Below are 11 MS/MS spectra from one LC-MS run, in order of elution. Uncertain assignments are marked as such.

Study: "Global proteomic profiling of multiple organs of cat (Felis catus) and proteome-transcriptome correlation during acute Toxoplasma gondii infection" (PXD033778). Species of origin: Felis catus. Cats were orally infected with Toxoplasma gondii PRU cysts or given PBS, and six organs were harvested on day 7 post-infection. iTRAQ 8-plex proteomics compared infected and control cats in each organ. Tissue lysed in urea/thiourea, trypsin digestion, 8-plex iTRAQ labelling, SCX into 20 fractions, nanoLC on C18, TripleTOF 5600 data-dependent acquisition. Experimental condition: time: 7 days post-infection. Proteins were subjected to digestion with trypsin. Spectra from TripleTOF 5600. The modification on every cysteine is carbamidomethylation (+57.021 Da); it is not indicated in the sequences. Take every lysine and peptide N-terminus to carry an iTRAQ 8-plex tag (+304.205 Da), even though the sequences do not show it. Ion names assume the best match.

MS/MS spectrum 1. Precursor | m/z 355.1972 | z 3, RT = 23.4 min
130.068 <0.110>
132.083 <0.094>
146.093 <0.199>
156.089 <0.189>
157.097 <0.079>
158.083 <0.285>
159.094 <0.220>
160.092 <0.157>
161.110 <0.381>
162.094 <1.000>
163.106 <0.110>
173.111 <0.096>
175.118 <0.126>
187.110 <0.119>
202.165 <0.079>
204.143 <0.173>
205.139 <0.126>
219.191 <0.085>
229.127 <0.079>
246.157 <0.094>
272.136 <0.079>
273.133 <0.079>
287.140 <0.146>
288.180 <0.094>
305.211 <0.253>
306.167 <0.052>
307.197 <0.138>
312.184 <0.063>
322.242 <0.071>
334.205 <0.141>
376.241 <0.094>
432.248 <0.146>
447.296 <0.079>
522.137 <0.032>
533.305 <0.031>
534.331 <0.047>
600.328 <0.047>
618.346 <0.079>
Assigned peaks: nothing assigned
Match: unassigned
Measured neutral mass: 1062.570 Da

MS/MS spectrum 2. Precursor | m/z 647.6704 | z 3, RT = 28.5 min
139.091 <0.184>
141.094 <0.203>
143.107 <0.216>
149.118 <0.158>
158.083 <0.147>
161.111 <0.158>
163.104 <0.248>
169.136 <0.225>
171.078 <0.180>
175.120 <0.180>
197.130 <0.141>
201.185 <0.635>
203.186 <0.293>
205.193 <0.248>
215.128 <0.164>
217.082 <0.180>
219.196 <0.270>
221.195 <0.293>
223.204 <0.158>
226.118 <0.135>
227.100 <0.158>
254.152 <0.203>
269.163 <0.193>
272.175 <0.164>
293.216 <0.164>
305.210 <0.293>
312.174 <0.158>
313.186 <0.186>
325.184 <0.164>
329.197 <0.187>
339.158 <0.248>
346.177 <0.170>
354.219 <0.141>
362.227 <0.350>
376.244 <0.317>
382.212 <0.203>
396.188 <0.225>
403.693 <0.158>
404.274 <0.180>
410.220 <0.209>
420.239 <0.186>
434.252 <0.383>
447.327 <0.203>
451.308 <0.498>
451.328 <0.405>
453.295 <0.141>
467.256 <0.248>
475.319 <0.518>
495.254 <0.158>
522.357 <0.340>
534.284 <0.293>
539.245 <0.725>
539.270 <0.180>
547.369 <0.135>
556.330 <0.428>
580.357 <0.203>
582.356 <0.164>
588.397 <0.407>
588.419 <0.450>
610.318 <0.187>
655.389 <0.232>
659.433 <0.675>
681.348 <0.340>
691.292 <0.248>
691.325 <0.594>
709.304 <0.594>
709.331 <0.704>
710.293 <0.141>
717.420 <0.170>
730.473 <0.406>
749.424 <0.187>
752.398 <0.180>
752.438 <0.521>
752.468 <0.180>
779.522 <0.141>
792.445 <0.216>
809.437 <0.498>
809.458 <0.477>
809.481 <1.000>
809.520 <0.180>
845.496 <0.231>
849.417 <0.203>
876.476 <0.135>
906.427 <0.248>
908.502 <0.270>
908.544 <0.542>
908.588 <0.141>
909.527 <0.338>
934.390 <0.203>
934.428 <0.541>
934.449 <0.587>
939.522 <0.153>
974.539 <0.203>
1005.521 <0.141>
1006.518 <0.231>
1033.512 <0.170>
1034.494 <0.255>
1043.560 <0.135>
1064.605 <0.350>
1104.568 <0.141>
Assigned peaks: nothing assigned
Match: not identified
Measured neutral mass: 1939.989 Da

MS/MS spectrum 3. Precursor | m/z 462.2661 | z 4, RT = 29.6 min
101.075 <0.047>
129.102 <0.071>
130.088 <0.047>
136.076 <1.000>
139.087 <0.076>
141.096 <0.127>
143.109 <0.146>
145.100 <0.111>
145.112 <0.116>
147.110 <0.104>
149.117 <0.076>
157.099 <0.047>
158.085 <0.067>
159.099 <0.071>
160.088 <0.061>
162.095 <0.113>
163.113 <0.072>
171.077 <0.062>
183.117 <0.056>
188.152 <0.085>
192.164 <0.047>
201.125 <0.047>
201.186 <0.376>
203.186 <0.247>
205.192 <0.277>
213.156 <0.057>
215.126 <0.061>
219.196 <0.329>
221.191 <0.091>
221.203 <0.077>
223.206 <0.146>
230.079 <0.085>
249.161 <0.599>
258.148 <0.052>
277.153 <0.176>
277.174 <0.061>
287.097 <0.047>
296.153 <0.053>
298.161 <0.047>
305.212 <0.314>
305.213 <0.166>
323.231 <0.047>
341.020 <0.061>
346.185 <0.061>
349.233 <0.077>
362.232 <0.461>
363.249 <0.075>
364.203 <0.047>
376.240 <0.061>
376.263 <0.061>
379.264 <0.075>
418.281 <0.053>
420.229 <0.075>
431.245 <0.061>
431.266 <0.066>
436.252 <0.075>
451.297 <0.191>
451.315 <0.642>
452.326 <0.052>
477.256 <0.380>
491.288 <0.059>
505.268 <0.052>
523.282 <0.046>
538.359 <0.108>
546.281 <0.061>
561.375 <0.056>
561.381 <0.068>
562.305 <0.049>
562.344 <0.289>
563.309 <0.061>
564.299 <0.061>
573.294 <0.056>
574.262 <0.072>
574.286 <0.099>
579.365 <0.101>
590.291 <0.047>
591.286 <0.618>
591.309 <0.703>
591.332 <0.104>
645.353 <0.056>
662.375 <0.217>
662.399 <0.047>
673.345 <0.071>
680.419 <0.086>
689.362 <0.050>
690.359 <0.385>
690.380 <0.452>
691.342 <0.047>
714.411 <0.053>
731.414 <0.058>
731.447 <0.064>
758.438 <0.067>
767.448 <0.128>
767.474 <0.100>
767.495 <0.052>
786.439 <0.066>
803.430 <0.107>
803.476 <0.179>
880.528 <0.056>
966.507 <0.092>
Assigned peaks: nothing assigned
Match: no reliable match
Measured neutral mass: 1845.035 Da

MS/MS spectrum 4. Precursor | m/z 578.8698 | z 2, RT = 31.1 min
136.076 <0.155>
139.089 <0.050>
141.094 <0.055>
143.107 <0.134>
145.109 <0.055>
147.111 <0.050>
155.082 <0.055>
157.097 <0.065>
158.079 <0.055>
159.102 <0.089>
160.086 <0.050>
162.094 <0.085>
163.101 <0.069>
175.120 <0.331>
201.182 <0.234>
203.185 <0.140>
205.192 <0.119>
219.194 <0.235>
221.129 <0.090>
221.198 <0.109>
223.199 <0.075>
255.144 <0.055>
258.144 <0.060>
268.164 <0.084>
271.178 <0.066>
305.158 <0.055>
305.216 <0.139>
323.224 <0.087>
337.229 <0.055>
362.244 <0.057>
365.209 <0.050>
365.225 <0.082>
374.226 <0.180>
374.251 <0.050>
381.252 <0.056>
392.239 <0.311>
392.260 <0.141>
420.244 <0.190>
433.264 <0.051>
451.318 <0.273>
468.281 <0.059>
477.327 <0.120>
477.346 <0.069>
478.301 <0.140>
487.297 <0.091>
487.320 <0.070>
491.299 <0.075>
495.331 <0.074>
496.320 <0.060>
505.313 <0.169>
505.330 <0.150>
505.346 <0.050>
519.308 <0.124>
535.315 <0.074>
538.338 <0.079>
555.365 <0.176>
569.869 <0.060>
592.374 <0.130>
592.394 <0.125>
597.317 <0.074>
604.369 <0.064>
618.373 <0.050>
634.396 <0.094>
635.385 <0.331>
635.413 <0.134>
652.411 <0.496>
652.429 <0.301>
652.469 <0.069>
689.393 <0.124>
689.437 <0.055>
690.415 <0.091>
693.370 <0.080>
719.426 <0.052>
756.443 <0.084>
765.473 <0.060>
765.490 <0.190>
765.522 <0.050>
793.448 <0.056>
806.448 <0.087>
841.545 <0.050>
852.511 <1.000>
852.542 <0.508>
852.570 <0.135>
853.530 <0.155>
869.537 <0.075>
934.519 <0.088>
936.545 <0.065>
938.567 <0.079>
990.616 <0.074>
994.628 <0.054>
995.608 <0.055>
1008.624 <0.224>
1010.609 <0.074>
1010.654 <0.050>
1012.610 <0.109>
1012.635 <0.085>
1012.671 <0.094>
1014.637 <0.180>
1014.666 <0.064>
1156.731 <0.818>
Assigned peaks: 175.12 is y1 | 271.18 is y2-NH3 | 392.24 is b1 | 477.33 is a2 | 487.32 is b2-H2O | 505.33 is b2 | 538.34 is y5-NH3 | 555.37 is y5 | 569.87 is precursor-H2O++ | 635.39 is y6-NH3 | 652.41 is y6 | 756.44 is b5 | 765.49 is y7 | 841.55 is a6 | 869.54 is b6 | 1156.73 is precursor
Match: SLPPGLLR (strong, 85%)
Molecular formula: C46[13C]7H93N14[15N]O13
Intensity explained: 27%
Measured neutral mass: 1155.725 Da

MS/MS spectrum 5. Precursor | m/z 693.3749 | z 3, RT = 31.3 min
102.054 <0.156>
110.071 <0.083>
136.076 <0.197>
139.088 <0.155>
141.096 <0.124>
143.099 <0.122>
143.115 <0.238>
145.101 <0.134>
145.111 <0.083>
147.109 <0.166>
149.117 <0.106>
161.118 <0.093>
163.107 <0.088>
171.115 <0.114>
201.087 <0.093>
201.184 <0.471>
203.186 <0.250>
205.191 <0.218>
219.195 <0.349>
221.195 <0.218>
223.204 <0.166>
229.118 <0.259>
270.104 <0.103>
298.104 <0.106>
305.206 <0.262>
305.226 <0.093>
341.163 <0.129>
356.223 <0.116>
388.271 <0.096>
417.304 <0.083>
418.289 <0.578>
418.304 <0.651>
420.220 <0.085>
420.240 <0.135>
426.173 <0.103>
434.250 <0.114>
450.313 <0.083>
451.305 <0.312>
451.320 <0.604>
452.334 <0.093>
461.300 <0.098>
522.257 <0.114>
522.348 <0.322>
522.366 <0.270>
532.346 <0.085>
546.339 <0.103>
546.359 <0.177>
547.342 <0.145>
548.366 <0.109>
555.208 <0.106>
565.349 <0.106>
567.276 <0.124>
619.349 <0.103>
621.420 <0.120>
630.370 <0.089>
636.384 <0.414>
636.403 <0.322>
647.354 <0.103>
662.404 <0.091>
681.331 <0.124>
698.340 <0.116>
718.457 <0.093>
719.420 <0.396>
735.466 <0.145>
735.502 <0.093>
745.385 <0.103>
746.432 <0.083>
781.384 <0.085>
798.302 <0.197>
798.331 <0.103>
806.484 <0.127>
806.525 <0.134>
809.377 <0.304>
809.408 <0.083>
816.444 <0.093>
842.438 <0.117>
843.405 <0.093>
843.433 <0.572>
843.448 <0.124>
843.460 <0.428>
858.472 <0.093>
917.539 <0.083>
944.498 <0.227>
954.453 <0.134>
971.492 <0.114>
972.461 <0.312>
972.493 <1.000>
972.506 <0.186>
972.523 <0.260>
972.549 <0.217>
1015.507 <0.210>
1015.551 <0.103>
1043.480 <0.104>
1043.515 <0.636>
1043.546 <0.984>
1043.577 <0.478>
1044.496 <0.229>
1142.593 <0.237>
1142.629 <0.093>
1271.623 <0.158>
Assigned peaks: nothing assigned
Match: unidentified
Measured neutral mass: 2077.103 Da

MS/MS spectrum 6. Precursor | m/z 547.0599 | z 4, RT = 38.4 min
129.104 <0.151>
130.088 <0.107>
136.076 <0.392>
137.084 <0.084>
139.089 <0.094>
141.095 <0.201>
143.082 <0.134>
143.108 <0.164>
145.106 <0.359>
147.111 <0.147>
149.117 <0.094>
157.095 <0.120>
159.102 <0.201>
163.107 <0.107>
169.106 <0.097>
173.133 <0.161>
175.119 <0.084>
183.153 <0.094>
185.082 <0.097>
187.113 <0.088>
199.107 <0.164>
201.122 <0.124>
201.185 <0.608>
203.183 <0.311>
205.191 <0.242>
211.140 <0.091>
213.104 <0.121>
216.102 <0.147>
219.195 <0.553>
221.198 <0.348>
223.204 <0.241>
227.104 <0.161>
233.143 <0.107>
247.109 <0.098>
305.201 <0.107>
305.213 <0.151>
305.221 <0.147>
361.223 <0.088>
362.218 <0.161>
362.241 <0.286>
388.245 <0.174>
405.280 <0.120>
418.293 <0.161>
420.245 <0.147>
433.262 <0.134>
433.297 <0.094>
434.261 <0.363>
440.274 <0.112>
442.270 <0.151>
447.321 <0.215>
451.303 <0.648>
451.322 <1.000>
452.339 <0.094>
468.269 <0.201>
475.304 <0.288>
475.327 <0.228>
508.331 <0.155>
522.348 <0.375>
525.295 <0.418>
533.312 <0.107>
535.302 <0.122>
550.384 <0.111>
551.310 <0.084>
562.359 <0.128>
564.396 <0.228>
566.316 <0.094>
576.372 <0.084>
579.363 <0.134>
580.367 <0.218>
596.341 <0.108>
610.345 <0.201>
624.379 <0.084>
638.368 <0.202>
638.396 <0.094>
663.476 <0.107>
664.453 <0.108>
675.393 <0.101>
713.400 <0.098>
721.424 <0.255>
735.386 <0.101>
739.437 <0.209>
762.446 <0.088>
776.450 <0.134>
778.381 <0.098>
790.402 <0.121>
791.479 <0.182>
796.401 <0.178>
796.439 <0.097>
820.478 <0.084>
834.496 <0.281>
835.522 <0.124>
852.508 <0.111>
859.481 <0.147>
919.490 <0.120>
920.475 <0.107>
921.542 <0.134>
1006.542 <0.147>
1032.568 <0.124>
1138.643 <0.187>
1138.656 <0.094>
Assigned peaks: nothing assigned
Match: unassigned
Measured neutral mass: 2184.210 Da

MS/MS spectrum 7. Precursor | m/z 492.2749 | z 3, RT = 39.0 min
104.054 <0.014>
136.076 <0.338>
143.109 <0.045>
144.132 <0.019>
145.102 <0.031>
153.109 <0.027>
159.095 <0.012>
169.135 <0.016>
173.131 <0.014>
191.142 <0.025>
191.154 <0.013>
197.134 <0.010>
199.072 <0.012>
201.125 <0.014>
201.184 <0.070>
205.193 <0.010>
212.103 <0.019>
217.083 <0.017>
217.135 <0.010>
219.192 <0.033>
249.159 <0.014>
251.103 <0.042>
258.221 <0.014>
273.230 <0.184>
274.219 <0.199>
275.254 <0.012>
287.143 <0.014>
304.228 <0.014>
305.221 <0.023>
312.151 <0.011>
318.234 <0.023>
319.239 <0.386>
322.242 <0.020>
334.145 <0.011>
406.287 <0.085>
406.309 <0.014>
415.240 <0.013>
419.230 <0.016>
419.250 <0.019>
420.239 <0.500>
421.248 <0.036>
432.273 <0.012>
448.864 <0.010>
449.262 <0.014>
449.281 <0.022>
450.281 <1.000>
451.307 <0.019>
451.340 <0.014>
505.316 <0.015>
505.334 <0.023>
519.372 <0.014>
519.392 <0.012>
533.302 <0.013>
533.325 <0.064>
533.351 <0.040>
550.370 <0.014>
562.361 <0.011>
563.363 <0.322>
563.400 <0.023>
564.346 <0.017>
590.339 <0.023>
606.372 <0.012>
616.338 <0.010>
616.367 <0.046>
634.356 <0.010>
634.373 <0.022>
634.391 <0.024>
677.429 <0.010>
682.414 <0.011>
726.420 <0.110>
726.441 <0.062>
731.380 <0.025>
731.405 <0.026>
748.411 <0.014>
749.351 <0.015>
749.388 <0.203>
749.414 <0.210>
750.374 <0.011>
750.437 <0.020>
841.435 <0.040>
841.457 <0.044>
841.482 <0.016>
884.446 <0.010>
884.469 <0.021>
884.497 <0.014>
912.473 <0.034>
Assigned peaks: nothing assigned
Match: none found
Measured neutral mass: 1473.803 Da

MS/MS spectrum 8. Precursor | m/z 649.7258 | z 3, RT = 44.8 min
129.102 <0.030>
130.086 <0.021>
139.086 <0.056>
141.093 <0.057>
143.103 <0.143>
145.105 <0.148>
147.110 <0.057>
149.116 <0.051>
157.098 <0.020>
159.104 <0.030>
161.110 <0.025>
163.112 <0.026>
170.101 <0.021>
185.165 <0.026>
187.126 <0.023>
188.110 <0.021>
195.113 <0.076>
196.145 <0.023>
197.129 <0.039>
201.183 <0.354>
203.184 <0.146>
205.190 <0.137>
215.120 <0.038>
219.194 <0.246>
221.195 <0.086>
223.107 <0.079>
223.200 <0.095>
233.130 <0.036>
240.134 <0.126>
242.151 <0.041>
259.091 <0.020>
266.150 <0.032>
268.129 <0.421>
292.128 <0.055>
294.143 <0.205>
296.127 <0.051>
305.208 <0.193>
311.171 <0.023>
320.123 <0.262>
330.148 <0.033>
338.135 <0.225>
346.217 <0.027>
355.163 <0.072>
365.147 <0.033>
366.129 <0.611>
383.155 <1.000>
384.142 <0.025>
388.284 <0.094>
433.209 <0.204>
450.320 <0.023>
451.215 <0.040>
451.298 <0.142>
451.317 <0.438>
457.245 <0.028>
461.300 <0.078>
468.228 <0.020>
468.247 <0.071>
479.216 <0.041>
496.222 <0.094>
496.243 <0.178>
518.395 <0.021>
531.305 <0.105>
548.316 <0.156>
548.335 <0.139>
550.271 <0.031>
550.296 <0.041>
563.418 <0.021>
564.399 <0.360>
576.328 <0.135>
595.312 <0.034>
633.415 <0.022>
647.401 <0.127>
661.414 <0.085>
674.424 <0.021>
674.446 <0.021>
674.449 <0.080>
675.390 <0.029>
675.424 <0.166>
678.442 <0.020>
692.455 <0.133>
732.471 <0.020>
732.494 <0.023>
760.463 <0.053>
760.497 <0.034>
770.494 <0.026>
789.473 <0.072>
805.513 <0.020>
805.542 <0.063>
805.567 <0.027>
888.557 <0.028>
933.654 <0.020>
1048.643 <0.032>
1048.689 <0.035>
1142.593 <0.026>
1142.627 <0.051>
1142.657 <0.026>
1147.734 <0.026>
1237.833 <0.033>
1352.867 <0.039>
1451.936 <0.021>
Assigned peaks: nothing assigned
Match: no confident match
Measured neutral mass: 1946.156 Da

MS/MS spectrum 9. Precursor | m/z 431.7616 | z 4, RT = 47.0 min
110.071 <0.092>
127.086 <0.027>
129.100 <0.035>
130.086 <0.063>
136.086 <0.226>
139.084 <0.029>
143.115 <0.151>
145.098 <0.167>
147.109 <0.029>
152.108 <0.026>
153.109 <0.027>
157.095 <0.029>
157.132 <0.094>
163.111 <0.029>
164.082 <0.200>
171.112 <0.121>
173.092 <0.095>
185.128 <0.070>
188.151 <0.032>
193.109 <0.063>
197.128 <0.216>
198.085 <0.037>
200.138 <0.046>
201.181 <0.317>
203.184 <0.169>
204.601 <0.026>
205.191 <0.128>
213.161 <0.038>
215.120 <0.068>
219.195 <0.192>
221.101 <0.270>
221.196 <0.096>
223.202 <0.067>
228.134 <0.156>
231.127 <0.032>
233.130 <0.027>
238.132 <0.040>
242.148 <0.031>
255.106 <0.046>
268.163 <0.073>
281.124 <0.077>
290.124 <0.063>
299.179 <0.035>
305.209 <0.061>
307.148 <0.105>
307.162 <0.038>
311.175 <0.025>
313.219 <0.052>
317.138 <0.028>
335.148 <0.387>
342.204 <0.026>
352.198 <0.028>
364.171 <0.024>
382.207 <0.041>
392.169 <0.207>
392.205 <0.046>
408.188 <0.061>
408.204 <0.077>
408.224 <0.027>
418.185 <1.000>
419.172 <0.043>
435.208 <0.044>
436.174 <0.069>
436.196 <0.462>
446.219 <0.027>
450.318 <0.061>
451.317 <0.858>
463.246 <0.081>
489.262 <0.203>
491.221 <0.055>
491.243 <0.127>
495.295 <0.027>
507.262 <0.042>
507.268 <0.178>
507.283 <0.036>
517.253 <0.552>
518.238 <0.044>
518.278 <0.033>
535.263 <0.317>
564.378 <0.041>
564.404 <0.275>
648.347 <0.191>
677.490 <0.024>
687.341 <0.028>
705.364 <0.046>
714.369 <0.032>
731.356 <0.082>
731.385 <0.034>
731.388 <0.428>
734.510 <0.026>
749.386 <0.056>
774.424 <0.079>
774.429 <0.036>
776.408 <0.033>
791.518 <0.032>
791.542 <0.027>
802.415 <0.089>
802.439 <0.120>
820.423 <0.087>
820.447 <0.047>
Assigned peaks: nothing assigned
Match: no reliable match
Measured neutral mass: 1723.017 Da

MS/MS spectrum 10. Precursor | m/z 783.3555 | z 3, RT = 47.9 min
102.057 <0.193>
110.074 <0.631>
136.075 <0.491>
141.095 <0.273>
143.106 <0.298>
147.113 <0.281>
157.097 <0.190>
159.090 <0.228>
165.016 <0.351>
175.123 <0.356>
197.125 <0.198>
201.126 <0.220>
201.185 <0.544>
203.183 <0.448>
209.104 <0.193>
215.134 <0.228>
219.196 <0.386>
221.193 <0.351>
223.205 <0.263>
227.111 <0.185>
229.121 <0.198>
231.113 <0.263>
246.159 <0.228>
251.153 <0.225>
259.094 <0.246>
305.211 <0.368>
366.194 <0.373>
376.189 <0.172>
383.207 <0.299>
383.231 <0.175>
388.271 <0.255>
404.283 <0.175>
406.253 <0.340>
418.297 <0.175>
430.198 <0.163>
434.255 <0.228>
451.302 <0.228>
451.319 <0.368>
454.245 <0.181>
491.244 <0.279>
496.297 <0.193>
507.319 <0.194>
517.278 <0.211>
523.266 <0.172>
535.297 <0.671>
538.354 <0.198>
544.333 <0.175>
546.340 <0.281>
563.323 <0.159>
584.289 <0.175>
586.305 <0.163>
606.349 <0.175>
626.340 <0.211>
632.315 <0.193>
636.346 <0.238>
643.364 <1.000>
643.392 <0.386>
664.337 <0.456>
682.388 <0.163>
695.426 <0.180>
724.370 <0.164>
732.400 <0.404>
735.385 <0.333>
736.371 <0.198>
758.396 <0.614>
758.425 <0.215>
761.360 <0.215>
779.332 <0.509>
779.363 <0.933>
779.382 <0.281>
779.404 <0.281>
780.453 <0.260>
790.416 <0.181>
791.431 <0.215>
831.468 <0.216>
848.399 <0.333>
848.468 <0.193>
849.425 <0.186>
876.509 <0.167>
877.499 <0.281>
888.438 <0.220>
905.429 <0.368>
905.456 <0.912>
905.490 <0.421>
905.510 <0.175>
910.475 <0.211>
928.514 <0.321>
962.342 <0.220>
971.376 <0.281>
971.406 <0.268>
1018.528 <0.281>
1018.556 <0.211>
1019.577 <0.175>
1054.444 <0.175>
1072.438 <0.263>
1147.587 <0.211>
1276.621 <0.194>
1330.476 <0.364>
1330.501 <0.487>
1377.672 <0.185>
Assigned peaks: nothing assigned
Match: none found
Measured neutral mass: 2347.045 Da

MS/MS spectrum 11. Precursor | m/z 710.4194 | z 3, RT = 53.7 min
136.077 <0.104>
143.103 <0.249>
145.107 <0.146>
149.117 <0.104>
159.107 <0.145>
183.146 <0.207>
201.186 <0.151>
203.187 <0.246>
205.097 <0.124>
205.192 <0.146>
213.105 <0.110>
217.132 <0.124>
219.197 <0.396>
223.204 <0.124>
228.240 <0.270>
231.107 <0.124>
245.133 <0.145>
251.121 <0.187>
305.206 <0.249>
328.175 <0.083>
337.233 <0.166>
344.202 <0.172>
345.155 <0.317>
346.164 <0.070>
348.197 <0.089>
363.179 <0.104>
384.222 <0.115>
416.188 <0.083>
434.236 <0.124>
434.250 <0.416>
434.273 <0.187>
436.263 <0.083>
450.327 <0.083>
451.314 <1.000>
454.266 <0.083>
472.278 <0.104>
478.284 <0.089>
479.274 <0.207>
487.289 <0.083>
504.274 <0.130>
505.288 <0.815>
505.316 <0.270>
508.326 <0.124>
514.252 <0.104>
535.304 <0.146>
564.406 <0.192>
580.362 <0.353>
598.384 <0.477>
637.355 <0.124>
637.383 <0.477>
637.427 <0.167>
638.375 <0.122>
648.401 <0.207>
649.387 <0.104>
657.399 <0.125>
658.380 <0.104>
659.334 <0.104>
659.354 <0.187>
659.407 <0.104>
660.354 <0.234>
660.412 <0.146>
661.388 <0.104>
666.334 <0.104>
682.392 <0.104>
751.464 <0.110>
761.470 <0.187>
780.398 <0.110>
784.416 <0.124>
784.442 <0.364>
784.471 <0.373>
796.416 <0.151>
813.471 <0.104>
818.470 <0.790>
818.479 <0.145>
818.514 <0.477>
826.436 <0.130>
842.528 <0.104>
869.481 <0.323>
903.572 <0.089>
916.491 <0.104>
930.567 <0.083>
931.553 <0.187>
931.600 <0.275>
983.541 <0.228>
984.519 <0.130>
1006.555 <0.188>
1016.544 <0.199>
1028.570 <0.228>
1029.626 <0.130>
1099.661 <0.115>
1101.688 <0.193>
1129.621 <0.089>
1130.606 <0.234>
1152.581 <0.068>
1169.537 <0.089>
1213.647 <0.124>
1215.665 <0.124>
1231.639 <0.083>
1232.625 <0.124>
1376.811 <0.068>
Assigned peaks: nothing assigned
Match: no reliable match
Measured neutral mass: 2128.236 Da